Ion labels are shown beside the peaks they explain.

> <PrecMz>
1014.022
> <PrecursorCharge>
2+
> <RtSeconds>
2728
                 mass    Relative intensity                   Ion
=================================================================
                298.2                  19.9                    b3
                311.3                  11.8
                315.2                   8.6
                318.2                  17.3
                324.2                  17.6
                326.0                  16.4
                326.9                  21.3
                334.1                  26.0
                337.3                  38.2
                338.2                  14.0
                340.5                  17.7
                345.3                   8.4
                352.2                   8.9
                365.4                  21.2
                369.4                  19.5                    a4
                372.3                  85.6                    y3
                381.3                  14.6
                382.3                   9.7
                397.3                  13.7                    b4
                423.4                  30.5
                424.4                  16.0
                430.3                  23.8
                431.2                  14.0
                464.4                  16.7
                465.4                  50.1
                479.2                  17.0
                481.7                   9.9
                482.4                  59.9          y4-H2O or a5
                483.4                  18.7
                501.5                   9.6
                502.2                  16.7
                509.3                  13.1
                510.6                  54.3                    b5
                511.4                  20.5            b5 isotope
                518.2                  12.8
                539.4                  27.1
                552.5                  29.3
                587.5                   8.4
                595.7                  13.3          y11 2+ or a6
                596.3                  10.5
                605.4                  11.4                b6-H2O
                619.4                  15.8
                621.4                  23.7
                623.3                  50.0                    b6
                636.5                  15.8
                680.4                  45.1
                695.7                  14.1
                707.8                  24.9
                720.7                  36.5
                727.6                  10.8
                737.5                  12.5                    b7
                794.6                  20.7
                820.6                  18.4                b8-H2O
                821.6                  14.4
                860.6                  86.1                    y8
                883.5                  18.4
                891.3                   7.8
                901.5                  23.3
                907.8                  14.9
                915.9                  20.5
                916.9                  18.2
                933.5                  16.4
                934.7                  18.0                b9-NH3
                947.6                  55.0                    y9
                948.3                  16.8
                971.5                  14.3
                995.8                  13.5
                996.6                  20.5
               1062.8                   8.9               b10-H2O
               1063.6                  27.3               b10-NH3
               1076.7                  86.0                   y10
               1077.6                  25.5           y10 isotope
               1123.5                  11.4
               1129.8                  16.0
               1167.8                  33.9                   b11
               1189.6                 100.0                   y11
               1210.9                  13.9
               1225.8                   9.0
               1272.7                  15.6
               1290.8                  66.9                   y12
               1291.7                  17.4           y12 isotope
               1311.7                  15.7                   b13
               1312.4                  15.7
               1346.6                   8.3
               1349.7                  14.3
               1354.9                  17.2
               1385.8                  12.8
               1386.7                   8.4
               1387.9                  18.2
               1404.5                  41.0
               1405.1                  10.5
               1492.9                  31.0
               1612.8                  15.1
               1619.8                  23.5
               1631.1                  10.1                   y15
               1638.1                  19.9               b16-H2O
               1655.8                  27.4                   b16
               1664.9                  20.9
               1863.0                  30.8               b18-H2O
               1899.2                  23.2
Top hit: APEVLLNTLESGSSEQPQK, very high
Modifications: none | Chemical formula: C86H143N23O33 | Intensity explained: 44% | Bond coverage: 11 of 18 | Taxon: Mus musculus | Measured neutral mass: 2026.029 Da | Residues the ladder does not order: A1-E3, G12-S13, S14-Q16, P17-K19

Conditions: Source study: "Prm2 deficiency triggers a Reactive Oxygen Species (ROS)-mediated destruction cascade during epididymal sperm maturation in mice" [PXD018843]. The sample comes from Mus musculus. The study asks how loss of protamine 2 causes secondary sperm defects in mice. Epididymal sperm proteomes of Prm2-deficient, heterozygous and wild-type males were compared by label-free quantitative proteomics. Proteins were proteolysed with trypsin. Instrument = LTQ Orbitrap Elite; fragmentation = CID. Fragment tolerance: 0.5 m/z.